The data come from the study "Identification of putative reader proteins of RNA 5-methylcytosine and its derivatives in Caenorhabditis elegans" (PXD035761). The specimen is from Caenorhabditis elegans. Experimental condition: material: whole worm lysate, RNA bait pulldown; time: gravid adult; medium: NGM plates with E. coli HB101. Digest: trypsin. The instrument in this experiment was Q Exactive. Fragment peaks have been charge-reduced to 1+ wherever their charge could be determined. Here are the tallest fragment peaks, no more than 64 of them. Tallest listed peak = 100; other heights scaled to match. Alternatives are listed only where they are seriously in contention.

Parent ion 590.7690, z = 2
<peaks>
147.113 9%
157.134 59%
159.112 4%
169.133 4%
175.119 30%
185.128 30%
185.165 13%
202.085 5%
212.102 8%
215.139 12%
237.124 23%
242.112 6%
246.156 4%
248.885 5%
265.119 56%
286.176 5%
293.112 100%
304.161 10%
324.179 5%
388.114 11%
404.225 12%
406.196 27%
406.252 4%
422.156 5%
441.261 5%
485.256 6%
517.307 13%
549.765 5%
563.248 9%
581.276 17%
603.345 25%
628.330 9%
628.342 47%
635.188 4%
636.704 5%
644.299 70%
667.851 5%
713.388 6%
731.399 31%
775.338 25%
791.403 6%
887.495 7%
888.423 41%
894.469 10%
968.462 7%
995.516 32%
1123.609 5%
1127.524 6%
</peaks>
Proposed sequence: YELMPNEER
Est. probability: 0.99
Mods: none; Share of listed intensity explained: 44%; Cleavages seen: 5 of 8; Organism: Caenorhabditis elegans; Observed mass: 1179.523 Da; Order not shown by the fragments: Y1-E2, P5-E7
Peak assignments: 293.11 b2, 644.30 y5, 265.12 a2, 888.42 y7, 175.12 y1, 406.20 b3, 775.34 y6, 304.16 y2, 212.10 internal-PN